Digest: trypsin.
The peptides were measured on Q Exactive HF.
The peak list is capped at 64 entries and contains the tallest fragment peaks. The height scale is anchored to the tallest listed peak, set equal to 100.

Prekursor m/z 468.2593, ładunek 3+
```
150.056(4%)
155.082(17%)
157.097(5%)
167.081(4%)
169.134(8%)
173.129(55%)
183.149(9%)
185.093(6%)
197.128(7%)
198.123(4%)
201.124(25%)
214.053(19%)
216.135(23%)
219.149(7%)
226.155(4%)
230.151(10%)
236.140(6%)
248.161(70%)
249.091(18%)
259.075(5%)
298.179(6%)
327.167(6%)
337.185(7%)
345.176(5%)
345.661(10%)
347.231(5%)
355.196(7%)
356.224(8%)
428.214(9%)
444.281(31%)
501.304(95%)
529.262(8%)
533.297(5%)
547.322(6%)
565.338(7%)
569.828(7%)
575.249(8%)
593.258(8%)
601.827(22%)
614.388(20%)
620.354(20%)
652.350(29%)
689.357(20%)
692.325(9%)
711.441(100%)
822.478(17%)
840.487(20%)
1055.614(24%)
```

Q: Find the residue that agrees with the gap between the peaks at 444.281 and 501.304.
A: The spacing comes out at 57.023. That corresponds to glycine (G), residue mass 57.021.

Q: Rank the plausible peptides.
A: VTM(+15.99)SKEPLGPVTK
Posterior probability: 99%

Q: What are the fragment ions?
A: 711.441 is y7 | 501.304 is y5 | 248.161 is y2 | 173.129 is a2 | 444.281 is y4 | 652.350 is y12(2+) | 201.124 is b2 | 1055.614 is y10 | 216.135 is internal SK | 601.827 is y11(2+) | 620.354 is y12-CH4SO(2+) | 840.487 is y8 | 614.388 is y6 | 249.091 is internal TM(+15.99) | 155.082 is internal GP | 822.478 is y8-H2O | 230.151 is y2-H2O | 692.325 is b6 | 169.134 is internal PV-CO | 356.224 is y7(2+) | 337.185 is internal KEP-H2O | 569.828 is y11-CH4SO(2+) | 197.128 is internal PV | 355.196 is internal KEP | 565.338 is internal PLGPVT | 327.167 is internal SKE-H2O | 298.179 is internal PVT | 345.176 is internal SKE | 347.231 is y3 | 198.123 is internal SK-H2O